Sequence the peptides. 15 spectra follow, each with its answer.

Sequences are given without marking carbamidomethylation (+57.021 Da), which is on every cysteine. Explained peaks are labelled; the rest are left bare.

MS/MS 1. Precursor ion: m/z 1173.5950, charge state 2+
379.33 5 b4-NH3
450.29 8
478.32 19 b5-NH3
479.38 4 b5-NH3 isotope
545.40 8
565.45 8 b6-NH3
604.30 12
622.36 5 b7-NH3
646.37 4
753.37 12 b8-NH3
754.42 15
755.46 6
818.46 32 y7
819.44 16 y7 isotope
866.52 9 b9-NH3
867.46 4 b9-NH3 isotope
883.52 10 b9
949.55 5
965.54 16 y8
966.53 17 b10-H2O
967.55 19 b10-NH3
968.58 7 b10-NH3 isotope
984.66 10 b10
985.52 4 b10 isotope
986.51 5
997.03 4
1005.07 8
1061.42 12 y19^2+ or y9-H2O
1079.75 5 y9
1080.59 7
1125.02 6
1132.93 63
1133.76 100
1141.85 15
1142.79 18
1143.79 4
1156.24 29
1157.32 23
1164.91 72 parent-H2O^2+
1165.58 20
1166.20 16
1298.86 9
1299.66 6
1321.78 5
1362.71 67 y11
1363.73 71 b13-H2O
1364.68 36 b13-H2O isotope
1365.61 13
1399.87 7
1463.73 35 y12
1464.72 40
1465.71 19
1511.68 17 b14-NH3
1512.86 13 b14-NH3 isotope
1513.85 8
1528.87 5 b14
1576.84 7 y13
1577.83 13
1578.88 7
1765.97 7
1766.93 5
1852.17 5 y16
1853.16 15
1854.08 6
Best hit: QPIGVSGMITPWNFPNAM(+15.99)ITR
Probability correct: 90%

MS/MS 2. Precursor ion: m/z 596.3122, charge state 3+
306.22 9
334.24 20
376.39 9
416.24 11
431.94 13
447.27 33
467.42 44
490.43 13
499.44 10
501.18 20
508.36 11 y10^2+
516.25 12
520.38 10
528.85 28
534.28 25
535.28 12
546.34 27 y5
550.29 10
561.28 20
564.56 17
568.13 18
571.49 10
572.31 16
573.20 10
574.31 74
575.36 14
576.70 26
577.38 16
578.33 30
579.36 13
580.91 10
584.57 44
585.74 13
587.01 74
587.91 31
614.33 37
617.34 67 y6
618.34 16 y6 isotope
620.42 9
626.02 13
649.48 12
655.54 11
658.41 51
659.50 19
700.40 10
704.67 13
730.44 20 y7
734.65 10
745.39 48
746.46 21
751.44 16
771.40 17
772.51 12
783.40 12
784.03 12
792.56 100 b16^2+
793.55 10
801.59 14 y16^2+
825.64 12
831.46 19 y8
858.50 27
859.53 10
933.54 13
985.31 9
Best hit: GKPGSTEDLATLANLDGK
Probability correct: 99%

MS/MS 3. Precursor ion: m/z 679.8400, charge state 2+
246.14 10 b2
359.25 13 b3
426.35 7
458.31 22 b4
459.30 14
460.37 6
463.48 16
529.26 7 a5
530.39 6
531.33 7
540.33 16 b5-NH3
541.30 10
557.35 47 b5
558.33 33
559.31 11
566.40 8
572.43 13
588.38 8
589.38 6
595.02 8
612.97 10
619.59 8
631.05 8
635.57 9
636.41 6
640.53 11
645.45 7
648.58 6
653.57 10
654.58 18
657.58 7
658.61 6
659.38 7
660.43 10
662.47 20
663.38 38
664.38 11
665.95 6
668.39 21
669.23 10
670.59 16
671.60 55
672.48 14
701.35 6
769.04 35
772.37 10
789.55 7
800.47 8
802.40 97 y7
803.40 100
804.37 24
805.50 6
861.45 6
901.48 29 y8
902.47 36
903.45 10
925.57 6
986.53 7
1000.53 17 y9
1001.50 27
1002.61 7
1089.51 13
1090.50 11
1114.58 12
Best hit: MNIVVPNTEEGR
Probability correct: 90%

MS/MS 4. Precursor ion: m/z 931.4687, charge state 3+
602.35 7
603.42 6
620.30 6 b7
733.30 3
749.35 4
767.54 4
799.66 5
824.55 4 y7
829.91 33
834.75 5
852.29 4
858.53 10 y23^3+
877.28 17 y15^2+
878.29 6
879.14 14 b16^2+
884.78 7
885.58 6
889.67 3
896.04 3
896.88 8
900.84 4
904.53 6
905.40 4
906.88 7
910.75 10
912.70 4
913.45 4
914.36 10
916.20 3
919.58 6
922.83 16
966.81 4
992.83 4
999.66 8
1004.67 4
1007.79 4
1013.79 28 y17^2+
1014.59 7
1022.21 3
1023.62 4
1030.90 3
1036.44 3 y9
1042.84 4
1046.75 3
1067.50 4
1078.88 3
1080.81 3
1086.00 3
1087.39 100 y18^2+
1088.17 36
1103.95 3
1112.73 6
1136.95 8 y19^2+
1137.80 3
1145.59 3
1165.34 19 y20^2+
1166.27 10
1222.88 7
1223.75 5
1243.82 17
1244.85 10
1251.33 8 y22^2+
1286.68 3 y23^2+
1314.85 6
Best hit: GYAGDGVFCIPTIYELVINHPDLTK
Probability correct: 90%

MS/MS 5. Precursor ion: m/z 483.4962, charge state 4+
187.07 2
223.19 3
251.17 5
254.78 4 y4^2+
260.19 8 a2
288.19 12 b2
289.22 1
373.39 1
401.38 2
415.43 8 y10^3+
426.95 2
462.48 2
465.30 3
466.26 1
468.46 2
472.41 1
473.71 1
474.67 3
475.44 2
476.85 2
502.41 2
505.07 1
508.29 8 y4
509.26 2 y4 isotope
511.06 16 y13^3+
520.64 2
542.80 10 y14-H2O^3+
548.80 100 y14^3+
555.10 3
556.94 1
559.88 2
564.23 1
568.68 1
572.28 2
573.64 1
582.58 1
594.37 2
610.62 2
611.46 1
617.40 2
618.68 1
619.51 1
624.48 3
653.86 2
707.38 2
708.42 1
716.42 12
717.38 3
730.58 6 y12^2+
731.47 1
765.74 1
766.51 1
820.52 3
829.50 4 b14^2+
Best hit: TWIATDDKYETVPHVR
Probability correct: 90%

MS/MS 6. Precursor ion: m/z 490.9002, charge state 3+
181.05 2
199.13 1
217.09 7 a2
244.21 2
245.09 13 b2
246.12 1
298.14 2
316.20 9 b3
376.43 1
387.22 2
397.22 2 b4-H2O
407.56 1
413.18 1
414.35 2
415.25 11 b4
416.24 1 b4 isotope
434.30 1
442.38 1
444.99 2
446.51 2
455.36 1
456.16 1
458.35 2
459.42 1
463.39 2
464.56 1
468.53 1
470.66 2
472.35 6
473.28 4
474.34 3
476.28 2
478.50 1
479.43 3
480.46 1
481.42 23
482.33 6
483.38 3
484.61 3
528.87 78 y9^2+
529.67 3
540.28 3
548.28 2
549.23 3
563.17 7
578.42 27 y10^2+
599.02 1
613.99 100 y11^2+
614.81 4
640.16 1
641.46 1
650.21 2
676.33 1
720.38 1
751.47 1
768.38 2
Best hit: DEAVPAHPYSEQK
Probability correct: 99%

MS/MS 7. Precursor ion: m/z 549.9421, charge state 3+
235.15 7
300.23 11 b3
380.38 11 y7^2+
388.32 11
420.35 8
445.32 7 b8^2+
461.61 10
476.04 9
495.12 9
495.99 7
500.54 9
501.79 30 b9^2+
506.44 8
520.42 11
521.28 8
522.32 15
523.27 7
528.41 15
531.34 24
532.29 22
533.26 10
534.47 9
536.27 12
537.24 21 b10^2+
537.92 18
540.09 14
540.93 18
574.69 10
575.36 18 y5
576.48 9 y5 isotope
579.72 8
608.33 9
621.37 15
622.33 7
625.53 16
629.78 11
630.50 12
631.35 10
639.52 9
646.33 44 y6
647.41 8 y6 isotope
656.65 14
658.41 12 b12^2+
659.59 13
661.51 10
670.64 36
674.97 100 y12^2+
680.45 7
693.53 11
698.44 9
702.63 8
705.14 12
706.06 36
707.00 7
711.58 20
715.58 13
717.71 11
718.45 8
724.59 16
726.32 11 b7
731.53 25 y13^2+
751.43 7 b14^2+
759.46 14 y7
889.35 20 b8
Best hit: DALPEEAYIAELDAK
Probability correct: 90%

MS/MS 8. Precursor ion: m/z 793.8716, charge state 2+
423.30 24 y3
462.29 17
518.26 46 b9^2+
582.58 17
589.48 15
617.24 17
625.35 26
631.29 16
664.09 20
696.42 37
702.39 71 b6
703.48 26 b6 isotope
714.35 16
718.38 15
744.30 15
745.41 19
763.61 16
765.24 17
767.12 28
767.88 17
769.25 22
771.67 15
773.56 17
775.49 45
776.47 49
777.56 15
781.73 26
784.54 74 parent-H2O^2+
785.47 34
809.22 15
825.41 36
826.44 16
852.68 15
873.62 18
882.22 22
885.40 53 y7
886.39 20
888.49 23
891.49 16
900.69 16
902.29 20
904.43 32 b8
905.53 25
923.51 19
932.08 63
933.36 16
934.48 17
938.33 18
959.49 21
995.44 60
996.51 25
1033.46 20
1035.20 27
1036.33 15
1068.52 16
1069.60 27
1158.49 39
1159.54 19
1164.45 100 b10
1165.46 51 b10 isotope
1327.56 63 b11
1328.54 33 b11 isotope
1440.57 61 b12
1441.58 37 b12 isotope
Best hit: GMLREDAMMEYLK
Probability correct: 99%

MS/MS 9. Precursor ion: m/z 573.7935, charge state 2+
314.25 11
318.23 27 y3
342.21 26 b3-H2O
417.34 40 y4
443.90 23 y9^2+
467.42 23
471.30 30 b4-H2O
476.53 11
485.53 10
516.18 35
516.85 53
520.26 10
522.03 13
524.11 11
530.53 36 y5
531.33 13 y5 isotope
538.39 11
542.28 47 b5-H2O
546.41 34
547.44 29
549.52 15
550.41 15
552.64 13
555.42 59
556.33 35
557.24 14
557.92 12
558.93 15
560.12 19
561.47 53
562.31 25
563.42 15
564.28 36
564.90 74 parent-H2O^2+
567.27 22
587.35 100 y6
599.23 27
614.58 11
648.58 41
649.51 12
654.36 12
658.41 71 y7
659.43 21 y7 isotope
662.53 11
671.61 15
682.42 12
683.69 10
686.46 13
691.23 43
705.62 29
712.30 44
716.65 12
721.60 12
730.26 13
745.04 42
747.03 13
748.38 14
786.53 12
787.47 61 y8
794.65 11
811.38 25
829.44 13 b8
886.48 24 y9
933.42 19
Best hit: EMVEAGLVNGK
Probability correct: 99%

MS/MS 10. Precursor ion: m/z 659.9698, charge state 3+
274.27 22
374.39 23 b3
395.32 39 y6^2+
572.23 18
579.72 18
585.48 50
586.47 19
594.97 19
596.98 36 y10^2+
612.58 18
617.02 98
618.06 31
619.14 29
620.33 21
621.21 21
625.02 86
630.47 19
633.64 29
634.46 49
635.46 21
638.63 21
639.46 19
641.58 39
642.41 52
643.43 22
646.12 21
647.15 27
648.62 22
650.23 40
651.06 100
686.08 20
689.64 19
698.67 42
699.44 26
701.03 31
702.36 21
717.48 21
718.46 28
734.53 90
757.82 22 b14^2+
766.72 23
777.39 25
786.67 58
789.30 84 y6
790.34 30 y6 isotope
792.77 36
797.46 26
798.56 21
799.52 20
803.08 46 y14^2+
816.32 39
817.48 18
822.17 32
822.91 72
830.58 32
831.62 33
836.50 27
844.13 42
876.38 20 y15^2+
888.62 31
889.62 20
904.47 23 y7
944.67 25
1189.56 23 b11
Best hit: ILFPDTVGCADPDICER
Probability correct: 90%

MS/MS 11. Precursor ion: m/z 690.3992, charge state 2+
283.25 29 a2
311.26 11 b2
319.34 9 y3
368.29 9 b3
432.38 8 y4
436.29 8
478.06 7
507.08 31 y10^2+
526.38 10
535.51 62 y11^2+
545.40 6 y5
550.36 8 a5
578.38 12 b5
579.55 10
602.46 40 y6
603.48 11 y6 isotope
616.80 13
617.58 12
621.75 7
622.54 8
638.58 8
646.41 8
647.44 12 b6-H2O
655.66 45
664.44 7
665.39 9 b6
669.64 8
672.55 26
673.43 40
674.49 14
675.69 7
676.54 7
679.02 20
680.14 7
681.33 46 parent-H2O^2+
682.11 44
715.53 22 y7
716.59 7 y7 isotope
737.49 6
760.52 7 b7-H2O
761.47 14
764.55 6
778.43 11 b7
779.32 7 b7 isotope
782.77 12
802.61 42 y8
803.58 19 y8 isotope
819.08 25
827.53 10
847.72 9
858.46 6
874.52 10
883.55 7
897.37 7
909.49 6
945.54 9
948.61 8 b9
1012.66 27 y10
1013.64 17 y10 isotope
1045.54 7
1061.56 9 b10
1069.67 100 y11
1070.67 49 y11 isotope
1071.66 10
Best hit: FYGPISLGLITAK
Probability correct: 99%

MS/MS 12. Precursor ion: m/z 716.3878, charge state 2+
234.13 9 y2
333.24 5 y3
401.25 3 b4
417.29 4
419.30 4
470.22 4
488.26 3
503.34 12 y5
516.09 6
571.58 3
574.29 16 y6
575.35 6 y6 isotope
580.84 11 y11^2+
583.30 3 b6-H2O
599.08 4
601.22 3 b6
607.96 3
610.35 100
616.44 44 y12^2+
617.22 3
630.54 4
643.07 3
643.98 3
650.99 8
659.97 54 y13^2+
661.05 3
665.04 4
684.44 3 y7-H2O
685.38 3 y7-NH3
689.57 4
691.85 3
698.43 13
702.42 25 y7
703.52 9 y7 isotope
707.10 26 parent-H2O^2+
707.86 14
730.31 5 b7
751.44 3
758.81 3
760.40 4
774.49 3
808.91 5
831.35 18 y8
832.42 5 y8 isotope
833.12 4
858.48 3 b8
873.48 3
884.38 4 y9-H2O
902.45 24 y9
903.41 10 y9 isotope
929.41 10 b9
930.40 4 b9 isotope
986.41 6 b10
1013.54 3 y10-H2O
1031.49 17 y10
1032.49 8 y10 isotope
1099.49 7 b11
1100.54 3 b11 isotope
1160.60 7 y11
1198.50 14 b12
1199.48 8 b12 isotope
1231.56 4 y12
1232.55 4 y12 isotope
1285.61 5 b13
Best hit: ISAEEAEKAGLVSK
Probability correct: 99%

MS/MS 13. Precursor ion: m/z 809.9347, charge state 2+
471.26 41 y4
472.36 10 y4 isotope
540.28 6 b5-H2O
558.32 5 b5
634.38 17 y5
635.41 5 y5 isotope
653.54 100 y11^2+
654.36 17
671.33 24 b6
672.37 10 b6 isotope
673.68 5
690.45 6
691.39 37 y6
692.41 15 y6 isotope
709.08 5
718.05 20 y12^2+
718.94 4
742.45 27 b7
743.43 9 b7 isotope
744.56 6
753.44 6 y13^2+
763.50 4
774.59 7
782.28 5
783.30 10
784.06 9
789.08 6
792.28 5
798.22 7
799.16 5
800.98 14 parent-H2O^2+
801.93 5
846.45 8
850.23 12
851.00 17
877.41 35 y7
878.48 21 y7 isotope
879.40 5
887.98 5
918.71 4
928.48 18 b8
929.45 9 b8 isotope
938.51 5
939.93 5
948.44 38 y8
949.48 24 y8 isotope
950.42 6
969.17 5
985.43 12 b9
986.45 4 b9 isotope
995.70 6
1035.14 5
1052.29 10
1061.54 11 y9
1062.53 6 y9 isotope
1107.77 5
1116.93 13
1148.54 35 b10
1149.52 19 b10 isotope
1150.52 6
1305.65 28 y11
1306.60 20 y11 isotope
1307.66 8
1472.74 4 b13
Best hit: IAEPFIAWGYPNLK
Probability correct: 99%

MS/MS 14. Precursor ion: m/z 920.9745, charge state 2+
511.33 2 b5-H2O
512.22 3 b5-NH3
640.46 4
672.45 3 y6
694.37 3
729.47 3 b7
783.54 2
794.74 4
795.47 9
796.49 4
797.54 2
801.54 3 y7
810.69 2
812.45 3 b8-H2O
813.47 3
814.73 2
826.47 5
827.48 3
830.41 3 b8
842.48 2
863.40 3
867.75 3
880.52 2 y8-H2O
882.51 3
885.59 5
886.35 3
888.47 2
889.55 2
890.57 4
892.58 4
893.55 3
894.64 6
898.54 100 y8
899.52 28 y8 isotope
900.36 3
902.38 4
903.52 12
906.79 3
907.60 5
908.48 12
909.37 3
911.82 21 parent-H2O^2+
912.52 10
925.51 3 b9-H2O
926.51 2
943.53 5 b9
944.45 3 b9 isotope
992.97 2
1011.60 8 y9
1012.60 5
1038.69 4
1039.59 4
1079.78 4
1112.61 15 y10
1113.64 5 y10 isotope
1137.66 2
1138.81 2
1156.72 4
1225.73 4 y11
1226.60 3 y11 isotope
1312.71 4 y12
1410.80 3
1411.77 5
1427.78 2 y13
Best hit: QEGVDSLTIPELQAANR
Probability correct: 99%

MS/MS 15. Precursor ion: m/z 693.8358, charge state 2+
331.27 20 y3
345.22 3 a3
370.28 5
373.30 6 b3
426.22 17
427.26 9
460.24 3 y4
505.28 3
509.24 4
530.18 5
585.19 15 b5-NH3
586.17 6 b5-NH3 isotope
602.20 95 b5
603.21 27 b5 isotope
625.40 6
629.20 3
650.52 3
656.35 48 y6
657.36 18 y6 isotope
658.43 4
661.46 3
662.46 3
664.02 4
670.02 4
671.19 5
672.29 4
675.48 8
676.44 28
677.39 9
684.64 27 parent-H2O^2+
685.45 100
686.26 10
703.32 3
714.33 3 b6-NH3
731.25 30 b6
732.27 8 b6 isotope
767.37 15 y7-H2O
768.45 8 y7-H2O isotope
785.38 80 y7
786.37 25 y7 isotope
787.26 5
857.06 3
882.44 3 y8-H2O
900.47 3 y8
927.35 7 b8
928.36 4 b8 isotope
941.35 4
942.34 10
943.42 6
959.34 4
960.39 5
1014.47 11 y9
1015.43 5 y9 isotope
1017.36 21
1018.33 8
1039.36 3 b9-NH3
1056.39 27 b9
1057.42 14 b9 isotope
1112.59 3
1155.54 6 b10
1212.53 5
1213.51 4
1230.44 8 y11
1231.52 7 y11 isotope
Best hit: RSENDEPVEVGR
Probability correct: 99%

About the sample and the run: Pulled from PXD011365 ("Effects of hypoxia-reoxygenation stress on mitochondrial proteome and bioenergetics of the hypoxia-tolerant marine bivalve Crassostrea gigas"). Material from Magallana gigas was analysed. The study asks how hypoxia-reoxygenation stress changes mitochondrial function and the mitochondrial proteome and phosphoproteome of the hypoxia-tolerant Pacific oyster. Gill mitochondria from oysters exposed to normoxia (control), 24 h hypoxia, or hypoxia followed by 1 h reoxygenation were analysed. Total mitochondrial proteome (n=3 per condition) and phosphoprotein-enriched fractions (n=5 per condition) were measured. The digest was prepared with trypsin. Fragment tolerance: 0.5 m/z.